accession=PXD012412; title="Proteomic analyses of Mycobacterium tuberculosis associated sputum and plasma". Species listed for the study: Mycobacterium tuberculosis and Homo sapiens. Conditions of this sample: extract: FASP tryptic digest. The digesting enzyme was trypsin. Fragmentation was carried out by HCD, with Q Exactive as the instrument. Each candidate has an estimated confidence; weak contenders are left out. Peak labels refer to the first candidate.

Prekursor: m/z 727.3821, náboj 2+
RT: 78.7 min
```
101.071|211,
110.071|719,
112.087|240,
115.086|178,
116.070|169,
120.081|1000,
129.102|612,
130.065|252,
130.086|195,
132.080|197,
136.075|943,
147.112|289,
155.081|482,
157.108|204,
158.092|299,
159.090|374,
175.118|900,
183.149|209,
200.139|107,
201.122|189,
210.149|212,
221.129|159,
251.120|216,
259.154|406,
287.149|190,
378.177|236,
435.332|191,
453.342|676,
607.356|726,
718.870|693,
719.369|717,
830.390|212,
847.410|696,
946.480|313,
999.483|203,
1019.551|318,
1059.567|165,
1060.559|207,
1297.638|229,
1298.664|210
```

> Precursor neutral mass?
The value is 1452.750 Da, the product of (m/z − 1.00728) and 2.

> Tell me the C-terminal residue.
Arginine, R.

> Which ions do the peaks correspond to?
175.12 y1, 607.36 y5, 1019.55 y9, 847.41 b7, 946.48 b8, 1059.57 b9, 157.11 y1-H2O, 158.09 y1-NH3, 378.18 y3-NH3, 287.15 b2-NH3, 830.39 b7-NH3, 718.87 parent-NH3^2, 201.12 LS internal, 112.09 imm. R-NH3, 120.08 imm. F, 136.08 imm. Y, 719.37 parent-NH3^2+i

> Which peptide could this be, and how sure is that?
RFMPLSDVLYGR (almost certain, 99%)

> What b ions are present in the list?
b7, b8 and b9.

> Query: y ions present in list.
y1, y5 and y9.

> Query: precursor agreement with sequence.
The theoretical m/z is 727.3847, which gives an error of -3.5 ppm.